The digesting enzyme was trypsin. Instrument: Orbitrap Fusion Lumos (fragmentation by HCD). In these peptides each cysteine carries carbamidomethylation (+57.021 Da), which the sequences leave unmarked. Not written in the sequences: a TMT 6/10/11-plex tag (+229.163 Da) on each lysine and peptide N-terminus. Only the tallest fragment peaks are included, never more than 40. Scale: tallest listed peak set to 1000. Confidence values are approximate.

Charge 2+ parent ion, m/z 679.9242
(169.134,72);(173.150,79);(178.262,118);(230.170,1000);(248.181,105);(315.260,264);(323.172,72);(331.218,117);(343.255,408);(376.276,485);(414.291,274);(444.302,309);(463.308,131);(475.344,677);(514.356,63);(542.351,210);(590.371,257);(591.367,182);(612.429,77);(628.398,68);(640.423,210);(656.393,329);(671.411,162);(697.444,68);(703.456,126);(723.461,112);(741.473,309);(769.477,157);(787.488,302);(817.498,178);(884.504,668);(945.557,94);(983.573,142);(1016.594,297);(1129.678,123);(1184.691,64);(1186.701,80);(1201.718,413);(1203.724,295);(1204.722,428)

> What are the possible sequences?
1. LAQNIDVK (very strong, 99%)

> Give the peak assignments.
  376.276 y1
  475.344 y2
  590.371 y3
  703.456 y4
  817.498 y5
  945.557 y6
  1016.594 y7
  343.255 b1
  414.291 b2
  542.351 b3
  656.393 b4
  769.477 b5
  884.504 b6
  983.573 b7
  315.260 a1
  514.356 a3
  628.398 a4
  671.411 prec-NH3++
  230.170 whole tag
Apparently also in the isolation window: TLPVTPPQSTPVQSK/3 at m/z 680.07, with b2 444.302, y2 463.308, y3 591.367, b4 640.423, b5 741.473, y5 787.488